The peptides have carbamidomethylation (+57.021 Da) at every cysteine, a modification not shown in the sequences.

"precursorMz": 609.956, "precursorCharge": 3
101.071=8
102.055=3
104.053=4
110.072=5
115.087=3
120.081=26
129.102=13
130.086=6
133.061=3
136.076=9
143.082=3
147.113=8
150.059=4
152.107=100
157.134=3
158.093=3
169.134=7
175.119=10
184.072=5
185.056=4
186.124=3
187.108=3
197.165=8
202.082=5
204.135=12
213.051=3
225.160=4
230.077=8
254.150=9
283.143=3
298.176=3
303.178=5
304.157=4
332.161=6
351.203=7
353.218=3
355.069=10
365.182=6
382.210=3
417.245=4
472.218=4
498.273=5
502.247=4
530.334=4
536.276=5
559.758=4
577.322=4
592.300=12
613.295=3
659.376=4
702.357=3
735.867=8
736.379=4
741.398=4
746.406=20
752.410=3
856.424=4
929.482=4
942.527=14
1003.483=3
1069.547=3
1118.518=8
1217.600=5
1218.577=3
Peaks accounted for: 101.071 [immonium Q], 120.081 [immonium F], 129.102 [y1-H2O], 130.086 [y1-NH3], 147.113 [y1], 186.124 [y2-H2O], 187.108 [y2-NH3], 202.082 [a2], 204.135 [y2], 213.051 [b2-NH3], 230.077 [b2], 351.203 [y3], 353.218 [internal-GK[Crotonyl]V], 382.210 [internal-QGK[Crotonyl]], 498.273 [y4], 502.247 [y8++], 559.758 [y9++], 613.295 [y5], 735.867 [y12++], 741.398 [y6], 856.424 [y7], 1003.483 [y8], 1118.518 [y9], 1217.600 [y10]
Hits:
  NDQGK[Crotonyl]VDFDKDFFGK (firm)
Modified residues: crotonylation on K5
Share of listed intensity explained: 33%
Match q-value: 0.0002
Protein: Asparagine--tRNA ligase (asnS, P58694)
Precursor neutral mass: 1826.846 Da

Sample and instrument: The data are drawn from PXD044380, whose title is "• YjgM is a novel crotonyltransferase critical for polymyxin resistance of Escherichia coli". The specimen is from Escherichia coli. The sample: material: whole-cell protein; genotype: wild type; extract: crotonyl-lysine peptide enrichment. enzyme=trypsin. Acquisition details: instrument Q Exactive, fragmentation HCD.